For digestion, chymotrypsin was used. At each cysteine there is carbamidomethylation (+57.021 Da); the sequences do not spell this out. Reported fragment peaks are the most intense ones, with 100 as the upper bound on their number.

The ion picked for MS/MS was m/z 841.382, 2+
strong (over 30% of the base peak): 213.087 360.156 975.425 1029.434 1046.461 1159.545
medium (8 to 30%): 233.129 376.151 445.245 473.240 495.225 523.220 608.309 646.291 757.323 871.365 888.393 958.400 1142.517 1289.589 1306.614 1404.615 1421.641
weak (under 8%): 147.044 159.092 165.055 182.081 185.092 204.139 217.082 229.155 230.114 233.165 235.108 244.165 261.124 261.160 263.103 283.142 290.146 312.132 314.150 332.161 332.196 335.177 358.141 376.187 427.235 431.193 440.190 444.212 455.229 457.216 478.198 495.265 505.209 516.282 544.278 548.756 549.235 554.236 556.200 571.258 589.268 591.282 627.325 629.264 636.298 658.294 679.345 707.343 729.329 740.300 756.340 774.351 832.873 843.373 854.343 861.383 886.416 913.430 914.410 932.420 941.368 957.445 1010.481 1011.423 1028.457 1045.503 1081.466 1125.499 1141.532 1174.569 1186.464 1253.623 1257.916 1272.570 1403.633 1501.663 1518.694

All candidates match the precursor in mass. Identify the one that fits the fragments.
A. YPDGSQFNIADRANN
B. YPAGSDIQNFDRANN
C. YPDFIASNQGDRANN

C: YPDFIASNQGDRANN. Ion matches (b and y): 7 for A, 5 for B and 15 for C.

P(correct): 0.99
Fragment annotation:
1046.461,y10+
360.156,int(PDF)
1029.434,y10-NH3+
213.087,int(PD)
975.425,y9+
1159.545,y11+
376.151,b3+
495.225,a4+
958.400,y9-NH3+
1142.517,y11-NH3+
1421.641,y13+
1404.615,y13-NH3+
1306.614,y12+
523.220,b4+
888.393,y8+
608.309,a5+
1289.589,y12-NH3+
233.129,a2+
646.291,y6+
871.365,y8-NH3+
473.240,int(PDFI)
757.323,y7-NH3+
457.216,y4-NH3+
774.351,y7+
261.124,b2+
544.278,int(PDFIA)
233.165,int(FI-CO)
263.103,int(DF)
185.092,int(PD-CO)
235.108,int(DF-CO)
1028.457,y10-H2O+
629.264,y6-NH3+
1501.663,y14-NH3+
1518.694,y14+
358.141,b3-H2O+
376.187,int(DFI)
1403.633,y13-H2O+
707.343,b6+
636.298,b5+
261.160,int(FI)
505.209,b4-H2O+
756.340,y7-H2O+
332.196,int(FIA)
679.345,a6+
1141.532,y11-H2O+
589.268,y5+
832.873,prec-NH3++
571.258,y5-H2O+